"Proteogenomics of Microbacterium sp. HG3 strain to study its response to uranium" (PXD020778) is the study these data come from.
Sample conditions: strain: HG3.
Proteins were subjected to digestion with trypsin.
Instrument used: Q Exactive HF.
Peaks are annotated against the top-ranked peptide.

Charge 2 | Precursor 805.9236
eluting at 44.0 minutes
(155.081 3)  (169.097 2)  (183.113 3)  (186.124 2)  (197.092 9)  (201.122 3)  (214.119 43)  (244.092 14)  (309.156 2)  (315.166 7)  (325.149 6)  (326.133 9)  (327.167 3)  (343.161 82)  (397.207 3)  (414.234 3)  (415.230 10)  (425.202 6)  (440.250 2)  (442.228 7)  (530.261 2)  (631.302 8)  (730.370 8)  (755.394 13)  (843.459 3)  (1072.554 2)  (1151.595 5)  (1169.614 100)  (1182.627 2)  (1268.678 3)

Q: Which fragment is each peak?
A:
- 415.230: y4
- 530.261: y5
- 631.302: y6
- 730.370: y7
- 843.459: y8
- 1072.554: y11
- 1169.614: y12
- 1268.678: y13
- 214.119: b2
- 343.161: b3
- 442.228: b4
- 1151.595: y12-H2O
- 197.092: b2-NH3
- 325.149: b3-H2O
- 326.133: b3-NH3
- 425.202: b4-NH3
- 186.124: a2
- 315.166: a3
- 414.234: a4
- 155.081: int PG
- 183.113: int VT-H2O
- 201.122: int VT
- 244.092: int NE
- 327.167: int PGAT
- 440.250: int PGATI

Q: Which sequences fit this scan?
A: VNEVPGATIVTDGPNK
Confidence: confident
Next best: none close

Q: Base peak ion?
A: The peak at m/z 1169.614 belongs to y12, i.e. the last 12 residues (PGATIVTDGPNK), charge 1+.

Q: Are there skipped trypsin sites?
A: Missed sites: 0.